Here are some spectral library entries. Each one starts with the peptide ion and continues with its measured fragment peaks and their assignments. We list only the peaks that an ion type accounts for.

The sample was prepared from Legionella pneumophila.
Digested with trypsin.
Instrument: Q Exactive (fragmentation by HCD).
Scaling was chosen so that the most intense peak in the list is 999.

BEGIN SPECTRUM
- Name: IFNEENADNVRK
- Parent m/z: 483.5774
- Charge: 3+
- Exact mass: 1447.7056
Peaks
#1 [102.056, 130] immonium E
#2 [120.081, 999] immonium F
#3 [129.103, 81] y1-H2O
#4 [130.087, 40] y1-NH3
#5 [147.113, 104] y1
#6 [216.098, 149] int. NE-CO
#7 [226.083, 116] int. NE-H2O
#8 [233.165, 641] a2
#9 [244.093, 235] int. NE
#10 [261.160, 144] b2
#11 [262.119, 199] int. FN
#12 [303.215, 100] y2
#13 [355.125, 50] int. NEE-H2O
#14 [373.136, 107] int. NEE
#15 [391.162, 81] int. FNE
#16 [402.283, 60] y3
#17 [408.721, 42] y7^2
#18 [464.238, 46] y8-H2O^2
#19 [473.243, 35] y8^2
#20 [516.326, 268] y4
#21 [528.759, 83] y9-H2O^2
#22 [537.763, 85] y9^2
#23 [586.271, 113] y10-NH3^2
#24 [594.785, 309] y10^2
#25 [614.326, 34] y5-NH3
#26 [631.353, 223] y5
#27 [659.808, 48] y11-NH3^2
#28 [668.319, 248] y11^2
#29 [702.391, 240] y6
#30 [799.407, 57] y7-NH3
#31 [816.434, 329] y7
#32 [927.467, 60] y8-H2O
#33 [928.455, 40] y8-NH3
#34 [945.477, 284] y8
#35 [1074.518, 107] y9
END SPECTRUM
Chance of being right: 0.99

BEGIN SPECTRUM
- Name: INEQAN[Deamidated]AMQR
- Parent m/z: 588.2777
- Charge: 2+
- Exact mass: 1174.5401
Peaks
#1 [101.071, 62] immonium Q
#2 [102.055, 42] immonium E
#3 [175.119, 214] y1
#4 [200.139, 117] a2
#5 [211.108, 202] b2-NH3
#6 [216.098, 76] int. NE-CO
#7 [226.082, 72] int. NE-H2O
#8 [228.134, 606] b2
#9 [240.098, 169] int. EQ-H2O
#10 [244.093, 211] int. NE
#11 [258.108, 68] int. EQ
#12 [286.151, 46] y2-NH3
#13 [303.177, 124] y2
#14 [329.181, 40] a3
#15 [339.166, 53] b3-H2O
#16 [340.150, 109] b3-NH3
#17 [357.177, 314] b3
#18 [372.151, 149] int. NEQ
#19 [417.191, 42] y3-NH3
#20 [434.218, 277] y3
#21 [443.188, 89] int. NEQA
#22 [468.209, 55] b4-NH3
#23 [485.236, 34] b4
#24 [505.255, 863] y4
#25 [539.246, 35] b5-NH3
#26 [603.255, 78] y5-NH3
#27 [620.282, 927] y5
#28 [674.293, 34] y6-NH3
#29 [691.319, 999] y6
#30 [802.350, 126] y7-NH3
#31 [819.378, 515] y7
#32 [930.409, 88] y8-H2O
#33 [931.398, 42] y8-NH3
#34 [948.420, 611] y8
#35 [1045.437, 55] y9-NH3
#36 [1062.464, 206] y9
END SPECTRUM
Chance of being right: 0.99

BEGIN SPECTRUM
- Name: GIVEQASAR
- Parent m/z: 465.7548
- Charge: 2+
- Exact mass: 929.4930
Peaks
#1 [101.072, 62] immonium Q
#2 [102.056, 46] immonium E
#3 [143.118, 999] a2
#4 [158.093, 45] y1-NH3
#5 [171.113, 503] b2
#6 [175.119, 157] y1
#7 [185.165, 139] int. IV-CO
#8 [201.124, 282] int. VE-CO
#9 [213.160, 39] int. IV
#10 [229.119, 233] int. VE
#11 [230.114, 72] int. ASA
#12 [240.098, 76] int. EQ-H2O
#13 [242.187, 50] a3
#14 [246.156, 83] y2
#15 [257.641, 42] y5-H2O^2
#16 [258.109, 40] int. EQ
#17 [270.182, 138] b3
#18 [333.188, 157] y3
#19 [357.178, 35] int. VEQ
#20 [380.702, 47] y7^2
#21 [404.226, 364] y4
#22 [514.275, 56] y5-H2O
#23 [515.258, 106] y5-NH3
#24 [532.285, 688] y5
#25 [643.318, 111] y6-H2O
#26 [661.328, 924] y6
#27 [760.396, 767] y7
END SPECTRUM
Chance of being right: 0.99